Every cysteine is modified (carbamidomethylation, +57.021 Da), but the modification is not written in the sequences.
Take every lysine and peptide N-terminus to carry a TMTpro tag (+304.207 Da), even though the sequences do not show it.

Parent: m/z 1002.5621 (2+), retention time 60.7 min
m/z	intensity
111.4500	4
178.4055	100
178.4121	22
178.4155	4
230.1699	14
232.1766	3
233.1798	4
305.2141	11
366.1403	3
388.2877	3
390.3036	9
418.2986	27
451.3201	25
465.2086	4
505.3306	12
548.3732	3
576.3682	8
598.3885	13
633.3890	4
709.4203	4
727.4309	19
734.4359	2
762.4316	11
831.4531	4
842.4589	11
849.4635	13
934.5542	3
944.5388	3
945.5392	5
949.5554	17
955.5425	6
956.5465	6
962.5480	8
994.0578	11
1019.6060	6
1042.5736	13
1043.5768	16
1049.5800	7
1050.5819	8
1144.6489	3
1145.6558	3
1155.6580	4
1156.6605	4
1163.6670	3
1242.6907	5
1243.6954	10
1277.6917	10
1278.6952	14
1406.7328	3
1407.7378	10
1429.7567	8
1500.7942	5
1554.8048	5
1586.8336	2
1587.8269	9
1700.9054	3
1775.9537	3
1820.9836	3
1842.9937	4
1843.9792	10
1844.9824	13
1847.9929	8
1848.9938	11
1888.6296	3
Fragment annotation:
305.2141  intact tag
390.3036  a1+
418.2986  b1+
451.3201  y1+
505.3306  b2+
548.3732  a3+
576.3682  b3+
598.3885  y2+
633.3890  b4+
709.4203  y3-H2O+
727.4309  y3+
734.4359  a5+
762.4316  b5+
831.4531  b6-H2O+
842.4589  y4+
849.4635  b6+
934.5542  a7+
944.5388  b7-H2O+
955.5425  y5+
956.5465  y5+ iso1
962.5480  b7+
1042.5736  y6+
1043.5768  y6+ iso1
1049.5800  b8+
1050.5819  b8+ iso1
1144.6489  b9-H2O+
1145.6558  b9-H2O+ iso1
1155.6580  y7+
1156.6605  y7+ iso1
1242.6907  y8+
1277.6917  b10+
1278.6952  b10+ iso1
1406.7328  b11+
1586.8336  y12+
Hits:
1. LSAGESISLDEFK, probability 0.99
Monoisotopic mass: 2003.1072 Da
Intensity explained: 49%
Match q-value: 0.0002
Source protein: Calcium uptake protein 2, mitochondrial (MICU2, Q8IYU8)
Neutral mass: 2003.110 Da
Order not fixed by the main ion series: none

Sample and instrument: Sample: Homo sapiens. The proteins underwent trypsin digestion. The peptide ions were fragmented by HCD; the mass spectrometer was Orbitrap Fusion Lumos.